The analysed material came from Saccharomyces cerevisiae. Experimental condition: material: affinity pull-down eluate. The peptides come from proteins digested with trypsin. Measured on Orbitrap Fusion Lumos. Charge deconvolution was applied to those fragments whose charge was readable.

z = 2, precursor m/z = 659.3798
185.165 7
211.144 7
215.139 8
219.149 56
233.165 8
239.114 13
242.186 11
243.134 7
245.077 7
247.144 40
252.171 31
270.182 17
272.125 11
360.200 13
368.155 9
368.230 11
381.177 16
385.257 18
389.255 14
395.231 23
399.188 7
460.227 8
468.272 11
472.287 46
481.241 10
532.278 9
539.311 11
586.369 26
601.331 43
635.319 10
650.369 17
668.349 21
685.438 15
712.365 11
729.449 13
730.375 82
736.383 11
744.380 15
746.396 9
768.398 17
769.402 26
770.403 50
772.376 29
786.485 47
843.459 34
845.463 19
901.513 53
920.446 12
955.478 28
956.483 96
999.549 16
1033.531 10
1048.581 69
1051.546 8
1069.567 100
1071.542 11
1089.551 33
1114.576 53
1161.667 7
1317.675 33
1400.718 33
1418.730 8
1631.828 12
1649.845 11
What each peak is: 360.200 (y3); 586.369 (y5); 685.438 (y6); 786.485 (y7); 901.513 (y8); 1048.581 (y9); 1161.667 (y10); 270.182 (b2); 532.278 (b4); 252.171 (b2-H2O); 242.186 (a2); 389.255 (a3)
Proposed peptide: (fo)-KLFDTVLIANR (70%) or K(fo)LFDTVLIANR (15%)
From protein: Urea amidolyase (DUR1,2, P32528)
Protein positions: 631-641
Measured neutral mass: 1316.745 Da